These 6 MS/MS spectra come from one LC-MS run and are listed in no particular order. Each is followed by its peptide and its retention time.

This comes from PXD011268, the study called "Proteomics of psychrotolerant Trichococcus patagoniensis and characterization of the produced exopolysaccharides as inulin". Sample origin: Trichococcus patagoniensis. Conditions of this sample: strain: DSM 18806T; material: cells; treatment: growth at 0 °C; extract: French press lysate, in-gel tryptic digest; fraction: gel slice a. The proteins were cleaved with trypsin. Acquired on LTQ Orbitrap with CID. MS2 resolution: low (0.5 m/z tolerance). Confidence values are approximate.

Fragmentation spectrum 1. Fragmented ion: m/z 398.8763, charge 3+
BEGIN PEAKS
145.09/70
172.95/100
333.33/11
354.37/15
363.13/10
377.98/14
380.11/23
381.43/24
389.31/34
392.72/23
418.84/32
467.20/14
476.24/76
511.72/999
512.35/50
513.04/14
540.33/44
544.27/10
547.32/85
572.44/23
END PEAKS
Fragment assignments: {"476.24": "y(8)++", "511.72": "y(9)++", "547.32": "y(10)++", "172.95": "b(2)+", "145.09": "a(2)+"}
Leading candidate: TAADEYAIKGR [almost certain]
RT (min): 14.2

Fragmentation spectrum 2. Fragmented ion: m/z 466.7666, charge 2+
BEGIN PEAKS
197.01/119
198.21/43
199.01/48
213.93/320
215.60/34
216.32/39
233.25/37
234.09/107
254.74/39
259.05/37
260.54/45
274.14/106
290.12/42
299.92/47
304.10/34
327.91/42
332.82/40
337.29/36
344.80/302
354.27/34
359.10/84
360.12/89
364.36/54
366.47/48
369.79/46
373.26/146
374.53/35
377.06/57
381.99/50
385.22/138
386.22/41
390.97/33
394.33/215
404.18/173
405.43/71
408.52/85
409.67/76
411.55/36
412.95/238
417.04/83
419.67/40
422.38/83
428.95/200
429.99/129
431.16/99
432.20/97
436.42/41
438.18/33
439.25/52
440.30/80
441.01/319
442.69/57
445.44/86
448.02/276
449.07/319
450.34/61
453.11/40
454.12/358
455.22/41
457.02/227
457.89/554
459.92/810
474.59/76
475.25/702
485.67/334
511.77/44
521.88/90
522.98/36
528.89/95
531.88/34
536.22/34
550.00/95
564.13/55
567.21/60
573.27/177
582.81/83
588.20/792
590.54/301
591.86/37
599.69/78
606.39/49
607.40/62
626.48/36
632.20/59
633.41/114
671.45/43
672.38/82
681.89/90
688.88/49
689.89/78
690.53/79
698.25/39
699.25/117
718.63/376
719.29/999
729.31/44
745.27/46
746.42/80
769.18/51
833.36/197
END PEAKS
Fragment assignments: {"234.09": "y(2)+", "404.18": "y(4)+", "475.25": "y(5)+", "588.20": "y(6)+", "719.29": "y(7)+", "360.12": "y(7)++", "833.36": "y(8)+", "213.93": "b(2)+", "344.80": "b(3)+", "699.25": "b(7)+", "197.01": "b(2)-NH3+", "327.91": "b(3)-NH3+", "457.89": "precursor-H2O++"}
Leading candidate: VNMLAAVSK [almost certain]
RT (min): 26.5

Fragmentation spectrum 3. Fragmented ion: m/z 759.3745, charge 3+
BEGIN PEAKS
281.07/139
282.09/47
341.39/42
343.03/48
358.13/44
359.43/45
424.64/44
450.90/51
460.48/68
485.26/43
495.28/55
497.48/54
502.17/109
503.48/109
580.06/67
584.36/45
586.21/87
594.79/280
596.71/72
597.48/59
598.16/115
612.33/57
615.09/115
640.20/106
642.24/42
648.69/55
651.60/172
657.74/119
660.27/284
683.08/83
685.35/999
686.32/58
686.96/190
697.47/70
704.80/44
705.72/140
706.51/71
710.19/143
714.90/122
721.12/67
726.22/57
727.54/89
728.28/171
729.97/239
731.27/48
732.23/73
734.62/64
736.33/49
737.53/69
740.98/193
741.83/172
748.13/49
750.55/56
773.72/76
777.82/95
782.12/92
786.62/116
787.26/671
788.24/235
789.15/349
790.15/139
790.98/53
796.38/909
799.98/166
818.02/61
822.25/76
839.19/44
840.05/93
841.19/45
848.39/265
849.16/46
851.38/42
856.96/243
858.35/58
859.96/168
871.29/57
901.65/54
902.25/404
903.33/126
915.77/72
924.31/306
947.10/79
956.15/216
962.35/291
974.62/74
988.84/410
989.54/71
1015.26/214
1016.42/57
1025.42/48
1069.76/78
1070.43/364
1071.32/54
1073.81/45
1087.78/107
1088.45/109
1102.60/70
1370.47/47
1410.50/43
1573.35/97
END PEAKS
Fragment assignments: {"685.35": "y(6)+", "848.39": "y(7)+", "962.35": "y(8)+", "594.79": "y(10)++", "651.60": "y(11)++", "729.97": "y(12)++", "786.62": "y(13)++", "859.96": "y(14)++", "924.31": "y(15)++", "988.84": "y(16)++", "1088.45": "b(9)+", "657.74": "b(11)++", "714.90": "b(12)++", "796.38": "b(13)++", "1070.43": "b(9)-H2O+", "705.72": "b(12)-H2O++", "787.26": "b(13)-H2O++", "686.32": "y(6)+ M+1", "1071.32": "b(9)-H2O+ M+1"}
Leading candidate: EGLEEM[+15.9949]LRNPENYPQATIR [almost certain]
RT (min): 30.6

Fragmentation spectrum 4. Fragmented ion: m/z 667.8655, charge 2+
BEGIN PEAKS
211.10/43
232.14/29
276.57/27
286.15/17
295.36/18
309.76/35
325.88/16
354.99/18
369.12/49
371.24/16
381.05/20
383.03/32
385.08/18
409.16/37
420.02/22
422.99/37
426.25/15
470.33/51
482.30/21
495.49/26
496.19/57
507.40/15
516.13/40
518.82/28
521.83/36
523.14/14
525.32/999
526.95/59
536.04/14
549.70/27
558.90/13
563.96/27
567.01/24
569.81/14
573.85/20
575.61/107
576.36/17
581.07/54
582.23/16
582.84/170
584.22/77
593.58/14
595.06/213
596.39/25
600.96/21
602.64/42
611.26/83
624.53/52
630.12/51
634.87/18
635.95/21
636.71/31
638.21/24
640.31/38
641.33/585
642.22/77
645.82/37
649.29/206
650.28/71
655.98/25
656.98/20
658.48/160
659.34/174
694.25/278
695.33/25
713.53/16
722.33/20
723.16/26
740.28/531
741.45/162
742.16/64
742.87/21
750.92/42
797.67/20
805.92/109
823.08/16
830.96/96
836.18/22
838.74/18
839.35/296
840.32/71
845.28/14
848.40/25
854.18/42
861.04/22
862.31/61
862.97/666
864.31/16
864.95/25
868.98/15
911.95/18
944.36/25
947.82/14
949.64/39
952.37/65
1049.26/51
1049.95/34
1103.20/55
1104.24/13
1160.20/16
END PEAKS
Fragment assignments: {"232.14": "y(2)+", "369.12": "y(3)+", "584.22": "y(5)+", "641.33": "y(6)+", "740.28": "y(7)+", "839.35": "y(8)+", "952.37": "y(9)+", "525.32": "y(10)++", "582.84": "y(11)++", "611.26": "y(12)++", "383.03": "b(4)+", "496.19": "b(5)+", "595.06": "b(6)+", "694.25": "b(7)+", "722.33": "y(7)-H2O+", "848.40": "b(9)-NH3+", "658.48": "precursor-H2O++", "642.22": "y(6)+ M+1", "695.33": "b(7)+ M+1", "741.45": "y(7)+ M+1", "840.32": "y(8)+ M+1"}
Leading candidate: IGDPIVVGNTHGR [almost certain]
RT (min): 20.1

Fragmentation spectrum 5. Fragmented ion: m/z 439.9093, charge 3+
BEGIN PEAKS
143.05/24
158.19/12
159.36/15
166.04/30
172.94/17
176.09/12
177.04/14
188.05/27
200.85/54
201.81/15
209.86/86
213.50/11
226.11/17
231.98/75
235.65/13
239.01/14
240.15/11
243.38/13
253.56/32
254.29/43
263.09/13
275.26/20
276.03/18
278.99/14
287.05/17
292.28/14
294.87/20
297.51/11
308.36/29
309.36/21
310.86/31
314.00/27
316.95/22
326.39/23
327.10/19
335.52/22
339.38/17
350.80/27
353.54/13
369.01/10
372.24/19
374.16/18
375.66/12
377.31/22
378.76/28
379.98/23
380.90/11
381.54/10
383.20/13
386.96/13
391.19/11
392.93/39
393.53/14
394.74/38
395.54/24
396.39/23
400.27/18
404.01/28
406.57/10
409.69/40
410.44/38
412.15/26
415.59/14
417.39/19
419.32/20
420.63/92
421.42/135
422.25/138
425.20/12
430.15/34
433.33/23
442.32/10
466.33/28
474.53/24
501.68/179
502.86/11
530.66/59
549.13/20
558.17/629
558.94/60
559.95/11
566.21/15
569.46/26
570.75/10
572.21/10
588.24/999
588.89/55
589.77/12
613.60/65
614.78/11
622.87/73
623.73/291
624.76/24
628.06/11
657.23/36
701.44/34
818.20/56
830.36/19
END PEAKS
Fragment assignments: {"275.26": "y(2)+", "501.68": "y(4)+", "588.24": "y(10)++", "623.73": "y(11)++", "143.05": "b(2)+", "502.86": "y(4)+ M+1"}
Leading candidate: AADEIADMLIKK [almost certain]
RT (min): 34.7

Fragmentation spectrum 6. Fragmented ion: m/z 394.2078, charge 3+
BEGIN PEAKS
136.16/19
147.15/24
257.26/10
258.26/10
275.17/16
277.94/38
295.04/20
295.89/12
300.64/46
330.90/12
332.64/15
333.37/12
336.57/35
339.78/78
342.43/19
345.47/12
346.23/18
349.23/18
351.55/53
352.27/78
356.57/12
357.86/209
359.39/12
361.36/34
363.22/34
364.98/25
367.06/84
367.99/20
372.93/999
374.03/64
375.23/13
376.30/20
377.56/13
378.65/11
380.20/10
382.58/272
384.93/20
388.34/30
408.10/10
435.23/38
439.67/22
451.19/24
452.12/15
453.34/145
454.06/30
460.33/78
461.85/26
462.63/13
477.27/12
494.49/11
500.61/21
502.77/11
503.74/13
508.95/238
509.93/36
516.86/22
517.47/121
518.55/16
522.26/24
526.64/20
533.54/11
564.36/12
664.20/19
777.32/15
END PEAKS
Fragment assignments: {"147.15": "y(1)+", "453.34": "y(7)++", "508.95": "b(8)-H2O++ or y(8)-NH3++"}
Leading candidate: M[+15.9949]QKLM[+15.9949]EIQK [almost certain]
RT (min): 11.1